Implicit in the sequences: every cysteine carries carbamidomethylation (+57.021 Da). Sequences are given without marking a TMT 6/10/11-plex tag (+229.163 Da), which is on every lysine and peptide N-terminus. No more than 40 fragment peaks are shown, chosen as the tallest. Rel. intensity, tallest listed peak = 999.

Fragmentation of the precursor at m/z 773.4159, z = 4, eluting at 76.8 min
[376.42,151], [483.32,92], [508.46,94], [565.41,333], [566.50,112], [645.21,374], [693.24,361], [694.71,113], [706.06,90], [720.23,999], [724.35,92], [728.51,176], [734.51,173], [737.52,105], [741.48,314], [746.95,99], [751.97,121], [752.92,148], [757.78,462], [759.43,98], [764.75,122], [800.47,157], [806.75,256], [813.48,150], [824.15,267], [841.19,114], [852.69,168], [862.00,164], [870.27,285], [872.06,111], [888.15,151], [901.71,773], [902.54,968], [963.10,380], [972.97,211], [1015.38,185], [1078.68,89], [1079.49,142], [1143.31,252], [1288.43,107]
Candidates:
1. IQAGEIGEM(+15.99)KDGVPEGAQLQGPVHR (99%)
Formula: C127[13C]8H222N36[15N]2O42S | Theoretical neutral mass: 3089.6334 Da | Precursor error: +0.4 ppm | Bonds covered: 10 of 24 | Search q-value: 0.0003 | Source protein: Y-box-binding protein 3 (YBX3, P16989) | Taxon: Homo sapiens | Stretches of unproven order: I1-E5, I6-D11, P14-E15, G16-A17, P22-R25
Fragment ions:
* 508.46 = y4
* 565.41 = y5
* 693.24 = y6
* 806.75 = y7
* 645.21 = y12++
* 694.71 = y13++
* 728.51 = b5
* 824.15 = b11++
* 852.69 = b12++
* 901.71 = b13++
* 1015.38 = b15++
* 1079.49 = b17++
* 1143.31 = b18++
* 566.50 = y5 M+1

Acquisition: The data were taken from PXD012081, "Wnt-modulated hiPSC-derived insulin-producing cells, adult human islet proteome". The sample was taken from Homo sapiens. Sample details: run type: fraction series; material: hiPSC-derived pancreatic endocrine cells and adult pancreatic islets (mixed in TMT pool); extract: basic pH reversed-phase peptide fraction. Digestion protease: trypsin. Fragment spectra were generated by CID and measured on Orbitrap Fusion. Fragment tolerance: 0.5 m/z.